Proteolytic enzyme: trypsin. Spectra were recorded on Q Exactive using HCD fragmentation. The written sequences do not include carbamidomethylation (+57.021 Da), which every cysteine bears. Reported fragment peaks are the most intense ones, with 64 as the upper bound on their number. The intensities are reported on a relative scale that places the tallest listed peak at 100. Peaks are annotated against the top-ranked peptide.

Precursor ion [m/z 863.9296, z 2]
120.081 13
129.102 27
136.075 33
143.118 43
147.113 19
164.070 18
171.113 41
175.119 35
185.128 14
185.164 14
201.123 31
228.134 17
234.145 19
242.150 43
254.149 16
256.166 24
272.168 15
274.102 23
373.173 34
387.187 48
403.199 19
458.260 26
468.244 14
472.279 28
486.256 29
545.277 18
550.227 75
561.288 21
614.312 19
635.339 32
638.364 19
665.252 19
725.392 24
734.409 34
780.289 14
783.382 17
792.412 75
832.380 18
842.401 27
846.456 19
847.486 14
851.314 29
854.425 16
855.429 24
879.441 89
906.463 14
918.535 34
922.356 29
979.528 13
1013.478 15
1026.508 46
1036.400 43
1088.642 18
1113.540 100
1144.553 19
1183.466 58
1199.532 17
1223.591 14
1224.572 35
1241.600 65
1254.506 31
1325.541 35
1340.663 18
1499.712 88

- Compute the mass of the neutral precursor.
  The m/z less the proton mass (1.00728), all multiplied by 2, is 1725.845 Da.

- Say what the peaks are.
  120.081,immonium F
129.102,y1-H2O
147.113,y1
201.123,b2
234.145,y2
254.149,b3-H2O
274.102,int(SAD)
373.173,int(SADV)
387.187,b4
458.260,a5
468.244,b5-H2O
486.256,b5
614.312,b6
792.412,y8
879.441,y9
1026.508,y10
1113.540,y11
1223.591,y12-H2O
1224.572,y12-NH3
1241.600,y12
1340.663,y13

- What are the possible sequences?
  LSADVQSFSPSSSSLSK
Probability: 0.99
Not ruled out: -

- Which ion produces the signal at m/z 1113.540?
  Assignment for m/z 1113.540: y11, i.e. the last 11 residues (SFSPSSSSLSK), charge 1+.